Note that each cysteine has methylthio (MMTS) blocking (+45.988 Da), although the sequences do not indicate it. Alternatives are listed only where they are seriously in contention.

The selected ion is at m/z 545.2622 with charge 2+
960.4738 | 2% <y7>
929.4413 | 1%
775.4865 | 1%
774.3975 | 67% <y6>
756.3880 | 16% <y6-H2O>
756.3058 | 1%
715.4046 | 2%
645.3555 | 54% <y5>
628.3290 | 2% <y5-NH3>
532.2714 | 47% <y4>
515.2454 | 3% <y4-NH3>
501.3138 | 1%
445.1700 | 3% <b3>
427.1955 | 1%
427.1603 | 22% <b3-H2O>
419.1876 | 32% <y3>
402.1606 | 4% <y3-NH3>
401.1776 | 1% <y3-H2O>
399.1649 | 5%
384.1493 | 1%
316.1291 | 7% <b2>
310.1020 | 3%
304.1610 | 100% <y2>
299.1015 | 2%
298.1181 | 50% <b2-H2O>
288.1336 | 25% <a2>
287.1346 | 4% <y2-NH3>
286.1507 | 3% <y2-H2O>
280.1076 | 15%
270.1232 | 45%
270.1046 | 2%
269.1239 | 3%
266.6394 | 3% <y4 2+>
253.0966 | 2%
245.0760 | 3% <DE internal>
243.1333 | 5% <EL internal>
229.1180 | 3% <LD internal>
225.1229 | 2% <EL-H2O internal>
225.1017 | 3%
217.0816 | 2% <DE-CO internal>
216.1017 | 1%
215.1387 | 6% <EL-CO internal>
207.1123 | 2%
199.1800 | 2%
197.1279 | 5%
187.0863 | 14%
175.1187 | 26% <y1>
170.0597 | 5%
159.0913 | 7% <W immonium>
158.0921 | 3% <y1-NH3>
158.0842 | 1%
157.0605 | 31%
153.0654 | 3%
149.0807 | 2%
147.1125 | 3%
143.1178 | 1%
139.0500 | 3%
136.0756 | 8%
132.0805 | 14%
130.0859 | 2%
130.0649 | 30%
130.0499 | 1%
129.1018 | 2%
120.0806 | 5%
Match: EWELLDER
Est. probability: 0.99
Mods: none
Elemental formula: C48H72N12O17
Error: -3.7 ppm
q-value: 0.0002
From protein: Uncharacterized protein (AXG93_4751s1330, A0A176VHF4)
Protein positions: 685-692
Protein's organism: Marchantia polymorpha
Order not shown by the fragments: none

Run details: Organism(s): Marchantia polymorpha. Peptides were generated by digestion with trypsin. Peptides were fragmented with HCD and the spectra were recorded on Orbitrap Exploris 480.